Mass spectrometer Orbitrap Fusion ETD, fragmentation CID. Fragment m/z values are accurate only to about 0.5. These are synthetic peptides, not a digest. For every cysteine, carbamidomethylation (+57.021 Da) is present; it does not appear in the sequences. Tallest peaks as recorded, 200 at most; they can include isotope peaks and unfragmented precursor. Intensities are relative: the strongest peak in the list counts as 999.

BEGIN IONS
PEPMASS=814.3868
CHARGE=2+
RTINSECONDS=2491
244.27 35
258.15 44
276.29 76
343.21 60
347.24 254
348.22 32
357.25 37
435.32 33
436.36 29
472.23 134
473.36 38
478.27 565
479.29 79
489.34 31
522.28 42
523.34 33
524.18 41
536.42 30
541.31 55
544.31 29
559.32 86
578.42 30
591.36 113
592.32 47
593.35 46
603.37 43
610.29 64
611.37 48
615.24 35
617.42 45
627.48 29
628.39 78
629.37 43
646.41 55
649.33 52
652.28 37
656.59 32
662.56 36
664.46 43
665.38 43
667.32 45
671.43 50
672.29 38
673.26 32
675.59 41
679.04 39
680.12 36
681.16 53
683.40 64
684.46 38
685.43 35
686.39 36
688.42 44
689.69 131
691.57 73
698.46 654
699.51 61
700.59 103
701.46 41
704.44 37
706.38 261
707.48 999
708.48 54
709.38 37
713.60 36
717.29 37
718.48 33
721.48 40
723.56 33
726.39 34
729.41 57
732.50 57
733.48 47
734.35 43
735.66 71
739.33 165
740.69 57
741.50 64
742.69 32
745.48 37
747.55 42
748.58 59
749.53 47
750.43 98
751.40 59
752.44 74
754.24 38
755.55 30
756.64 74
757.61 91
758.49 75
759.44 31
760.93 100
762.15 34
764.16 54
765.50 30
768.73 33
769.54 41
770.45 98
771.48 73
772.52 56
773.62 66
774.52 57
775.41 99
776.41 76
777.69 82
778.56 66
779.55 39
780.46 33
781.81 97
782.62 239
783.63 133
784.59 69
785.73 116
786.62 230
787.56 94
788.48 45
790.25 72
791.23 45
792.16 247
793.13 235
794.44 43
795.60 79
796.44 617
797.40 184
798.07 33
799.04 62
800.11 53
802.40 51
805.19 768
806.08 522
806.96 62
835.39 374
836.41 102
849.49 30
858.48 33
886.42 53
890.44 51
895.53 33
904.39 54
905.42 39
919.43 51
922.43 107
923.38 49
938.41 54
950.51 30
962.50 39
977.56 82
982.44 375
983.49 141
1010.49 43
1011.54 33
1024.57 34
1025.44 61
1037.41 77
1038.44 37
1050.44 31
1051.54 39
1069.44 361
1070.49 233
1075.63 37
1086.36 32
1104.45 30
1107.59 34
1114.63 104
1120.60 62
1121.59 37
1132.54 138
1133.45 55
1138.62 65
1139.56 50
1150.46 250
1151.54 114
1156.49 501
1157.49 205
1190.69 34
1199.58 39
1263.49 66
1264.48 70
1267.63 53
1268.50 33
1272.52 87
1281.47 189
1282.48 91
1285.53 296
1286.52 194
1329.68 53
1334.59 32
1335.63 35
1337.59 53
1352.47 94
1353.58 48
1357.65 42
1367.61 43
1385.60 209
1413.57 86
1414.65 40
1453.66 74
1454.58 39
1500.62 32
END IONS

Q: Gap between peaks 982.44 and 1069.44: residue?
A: The distance between the peaks is 87.00, which fits the residue mass of serine (S), 87.03.

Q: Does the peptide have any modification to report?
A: The answer is no.

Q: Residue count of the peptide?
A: Its length is 14 residues.

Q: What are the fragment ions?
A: 347.24 [y3 +ATR] | 478.27 [y4 +M] | 591.36 [y5 +I] | 706.38 [y6 +D] | 835.39 [y7 +E] | 982.44 [y8 +F] | 1069.44 [y9 +S] | 1156.49 [y10 +S] | 1285.53 [y11 +E] | 1413.57 [y12 +Q] | 707.48 [y12 2+] | 343.21 [b3 +TLQ] | 472.23 [b4 +E] | 559.32 [b5 +S] | 922.43 [b8 +SFE] | 1037.41 [b9 +D] | 1150.46 [b10 +I] | 1281.47 [b11 +M] | 1352.47 [b12 +A] | 1453.66 [b13 +T] | 258.15 [y2-H2O] | 698.46 [y12-H2O 2+] | 541.31 [b5-H2O] | 775.41 [b7-H2O] | 904.39 [b8-H2O] | 1132.54 [b10-H2O] | 1263.49 [b11-H2O] | 1264.48 [b11-NH3] | 1334.59 [b12-H2O] | 805.19 [precursor-H2O 2+] | 473.36 [b4 iso1] | 479.29 [y4 iso1] | 592.32 [y5 iso1] | 836.41 [y7 iso1] | 923.38 [b8 iso1] | 983.49 [y8 iso1] | 1038.44 [b9 iso1] | 1070.49 [y9 iso1] | 1151.54 [b10 iso1] | 1157.49 [y10 iso1] | 1282.48 [b11 iso1] | 1286.52 [y11 iso1] | 1353.58 [b12 iso1] | 1414.65 [y12 iso1] | 1454.58 [b13 iso1]

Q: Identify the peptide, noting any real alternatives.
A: TLQESSFEDIMATR (99%)

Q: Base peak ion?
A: Ion: y12 2+. m/z: 707.48. Corresponds to the last 12 residues (QESSFEDIMATR), charge 2+.

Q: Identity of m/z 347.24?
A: Peak at m/z 347.24, assigned y3: the last 3 residues (ATR), charge 1+.